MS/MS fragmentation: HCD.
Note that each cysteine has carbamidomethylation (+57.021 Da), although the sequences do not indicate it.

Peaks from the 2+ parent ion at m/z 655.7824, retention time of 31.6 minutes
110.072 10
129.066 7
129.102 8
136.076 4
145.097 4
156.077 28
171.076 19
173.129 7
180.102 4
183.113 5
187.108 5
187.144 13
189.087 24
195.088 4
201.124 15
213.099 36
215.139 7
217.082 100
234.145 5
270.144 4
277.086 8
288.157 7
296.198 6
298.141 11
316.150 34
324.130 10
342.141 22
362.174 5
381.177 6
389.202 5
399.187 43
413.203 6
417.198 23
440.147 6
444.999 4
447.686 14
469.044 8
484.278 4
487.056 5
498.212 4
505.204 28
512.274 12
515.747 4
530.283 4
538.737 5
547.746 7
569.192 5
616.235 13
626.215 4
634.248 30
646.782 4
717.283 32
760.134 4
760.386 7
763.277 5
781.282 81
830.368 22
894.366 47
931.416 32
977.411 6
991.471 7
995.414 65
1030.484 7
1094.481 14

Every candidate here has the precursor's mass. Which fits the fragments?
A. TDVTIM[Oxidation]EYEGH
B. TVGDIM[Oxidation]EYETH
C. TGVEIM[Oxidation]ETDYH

A, sequence TDVTIM[Oxidation]EYEGH.

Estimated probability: 0.99
Assigned peaks: b2 217.082; y6 781.282; y8 995.414; y7 894.366; b4-H2O 399.187; y2 213.099; b3 316.150; y6-CH4SO 717.283; y8-CH4SO 931.416; y5 634.248; y1 156.077; y4 505.204; a2 189.087; b4 417.198; y3 342.141; y7-CH4SO 830.368; int. VT 201.124; y7++ 447.686; y9 1094.481; int. TI-CO 187.144; y5-H2O 616.235; b5-H2O 512.274; b3-H2O 298.141; immonium H 110.072; y3-H2O 324.130; int. M[Oxidation]E 277.086; int. VT-CO 173.129; y9-CH4SO 1030.484; int. TI 215.139; a3 288.157; y9++ 547.746; y8-H2O 977.411; int. M[Oxidation]EY 440.147; y6-H2O 763.277; int. TIM[Oxidation] 362.174; int. M[Oxidation]EYE 569.192; y9-H2O++ 538.737; a4 389.202; int. VT-H2O 183.113; prec-H2O++ 646.782; y2-H2O 195.088; immonium Y 136.076; y9-CH4SO++ 515.747; b5 530.283; y8++ 498.212